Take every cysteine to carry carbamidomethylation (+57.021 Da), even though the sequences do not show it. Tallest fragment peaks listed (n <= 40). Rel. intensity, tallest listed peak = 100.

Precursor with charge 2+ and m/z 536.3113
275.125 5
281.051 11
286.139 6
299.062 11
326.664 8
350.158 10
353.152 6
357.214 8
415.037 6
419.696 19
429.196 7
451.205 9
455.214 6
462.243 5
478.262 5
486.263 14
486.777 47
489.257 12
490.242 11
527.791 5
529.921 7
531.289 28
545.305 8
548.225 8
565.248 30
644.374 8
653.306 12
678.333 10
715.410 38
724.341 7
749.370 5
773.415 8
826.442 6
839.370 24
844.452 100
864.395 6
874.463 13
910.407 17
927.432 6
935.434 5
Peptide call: VKEGLEQLR
Match probability: 0.99
Modified residues: none
Molecular formula: C46H82N14O15
Error: -0.3 ppm
Cleavages seen: 4 of 8
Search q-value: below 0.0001
Protein match: Uncharacterized protein (MXAN_6673, Q1CXT3)
Protein positions: 85-93
Precursor neutral mass: 1070.608 Da
Residues whose order the peaks leave open: G4-L5, E6-R9
Peak assignments: 357.214 b3, 429.196 internal EGLE, 478.262 y8-NH3 2+, 486.777 y8 2+, 545.305 y4, 715.410 y6, 826.442 y7-H2O, 844.452 y7
Probable second peptide in the scan: QLQHYADALNTHHG, 3+, precursor 535.59. Ions: 350.158 y3, 451.205 y4, 565.248 y5, 678.333 y6, 749.370 y7, 864.395 y8, 927.432 b8, 935.434 y9

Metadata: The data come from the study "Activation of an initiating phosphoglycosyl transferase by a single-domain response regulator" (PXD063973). Organism(s): Myxococcus xanthus DK 1622. The peptides come from proteins digested with trypsin. Run on Orbitrap Exploris 480, fragmented with HCD.